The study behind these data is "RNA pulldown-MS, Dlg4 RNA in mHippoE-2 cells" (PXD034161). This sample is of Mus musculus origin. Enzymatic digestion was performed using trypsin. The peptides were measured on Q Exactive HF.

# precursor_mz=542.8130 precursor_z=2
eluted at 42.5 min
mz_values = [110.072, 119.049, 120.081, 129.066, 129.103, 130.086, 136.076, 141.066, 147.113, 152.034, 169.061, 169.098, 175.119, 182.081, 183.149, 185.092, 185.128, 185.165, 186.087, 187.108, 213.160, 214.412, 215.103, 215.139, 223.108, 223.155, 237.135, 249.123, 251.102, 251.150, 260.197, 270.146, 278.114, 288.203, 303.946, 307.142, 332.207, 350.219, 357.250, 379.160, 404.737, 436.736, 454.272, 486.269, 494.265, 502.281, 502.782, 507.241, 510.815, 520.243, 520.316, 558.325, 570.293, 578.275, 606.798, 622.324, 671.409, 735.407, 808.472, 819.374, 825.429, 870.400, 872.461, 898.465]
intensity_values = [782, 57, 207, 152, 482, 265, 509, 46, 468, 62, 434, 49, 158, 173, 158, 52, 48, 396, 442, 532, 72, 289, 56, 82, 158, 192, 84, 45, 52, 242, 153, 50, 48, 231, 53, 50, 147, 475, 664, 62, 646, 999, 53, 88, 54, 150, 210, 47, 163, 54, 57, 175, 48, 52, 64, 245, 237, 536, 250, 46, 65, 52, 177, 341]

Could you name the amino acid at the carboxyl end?
Lysine (K)

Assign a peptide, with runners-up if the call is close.
LVHIQSM[Oxidation]LK (0.99)

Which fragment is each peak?
imm H = 110.072, y1-H2O = 129.103, y1-NH3 = 130.086, y1 = 147.113, a2 = 185.165, b2 = 213.160, y2 = 260.197, b3-H2O = 332.207, b3 = 350.219, y7-CH4SO(2+) = 404.737, y7(2+) = 436.736, y8-CH4SO(2+) = 454.272, y8(2+) = 486.269, y4 = 494.265, prec-CH4SO(2+) = 510.815, y5-CH4SO = 558.325, y5 = 622.324, y6-CH4SO = 671.409, y6 = 735.407, y7-CH4SO = 808.472, b7 = 825.429, y7 = 872.461

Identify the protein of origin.
DENN domain-containing protein 2B (Dennd2b, Q924W7), residues 665 to 673.